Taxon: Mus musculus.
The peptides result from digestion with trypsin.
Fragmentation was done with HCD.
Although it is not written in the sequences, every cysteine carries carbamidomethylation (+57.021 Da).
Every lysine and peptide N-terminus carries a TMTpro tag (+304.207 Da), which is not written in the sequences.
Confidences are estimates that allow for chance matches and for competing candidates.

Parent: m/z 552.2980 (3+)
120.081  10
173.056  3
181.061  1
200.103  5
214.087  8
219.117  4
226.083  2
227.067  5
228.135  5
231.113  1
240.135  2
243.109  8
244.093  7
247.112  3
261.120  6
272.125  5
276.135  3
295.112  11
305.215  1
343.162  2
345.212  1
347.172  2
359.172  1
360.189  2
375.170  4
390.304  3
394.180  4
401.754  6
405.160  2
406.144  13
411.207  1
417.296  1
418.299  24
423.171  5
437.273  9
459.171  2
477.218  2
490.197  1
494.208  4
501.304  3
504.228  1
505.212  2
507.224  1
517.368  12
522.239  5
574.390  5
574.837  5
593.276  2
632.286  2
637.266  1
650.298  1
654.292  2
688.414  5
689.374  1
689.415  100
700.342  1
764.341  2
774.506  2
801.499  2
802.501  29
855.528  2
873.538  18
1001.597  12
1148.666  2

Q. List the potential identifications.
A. {"IVGDLAQFM[+15.9949]VQN": "high, 99%"}

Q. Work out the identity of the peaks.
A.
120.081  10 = Imm-F
173.056  3 = int(GD)
181.061  1 = ?
200.103  5 = int(AQ)
214.087  8 = ?
219.117  4 = int(M[+15.9949]V-CO)
226.083  2 = ?
227.067  5 = ?
228.135  5 = int(VQ)
231.113  1 = ?
240.135  2 = ?
243.109  8 = y2-H2O
244.093  7 = y2-NH3
247.112  3 = int(M[+15.9949]V)
261.120  6 = y2
272.125  5 = int(VGD)
276.135  3 = int(QF)
295.112  11 = int(FM[+15.9949])
305.215  1 = intact tag
343.162  2 = y3-NH3
345.212  1 = ?
347.172  2 = int(AQF)
359.172  1 = ?
360.189  2 = y3
375.170  4 = int(M[+15.9949]VQ)
390.304  3 = a1
394.180  4 = int(FM[+15.9949]V)
401.754  6 = ?
405.160  2 = ?
406.144  13 = ?
411.207  1 = ?
417.296  1 = ?
418.299  24 = b1
423.171  5 = int(QFM[+15.9949])
437.273  9 = ?
459.171  2 = ?
477.218  2 = ?
490.197  1 = y4-NH3
494.208  4 = int(AQFM[+15.9949])
501.304  3 = ?
504.228  1 = ?
505.212  2 = ?
507.224  1 = y4
517.368  12 = b2
522.239  5 = int(QFM[+15.9949]V)
574.390  5 = b3
574.837  5 = ?
593.276  2 = ?
632.286  2 = ?
637.266  1 = y5-NH3
650.298  1 = ?
654.292  2 = y5
688.414  5 = ?
689.374  1 = ?
689.415  100 = b4
700.342  1 = ?
764.341  2 = ?
774.506  2 = a5
801.499  2 = ?
802.501  29 = b5
855.528  2 = b6-H2O
873.538  18 = b6
1001.597  12 = b7
1148.666  2 = b8

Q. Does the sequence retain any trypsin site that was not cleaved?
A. No missed cleavages.

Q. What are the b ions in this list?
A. b1, b2, b3, b4, b5, b6, b7 and b8.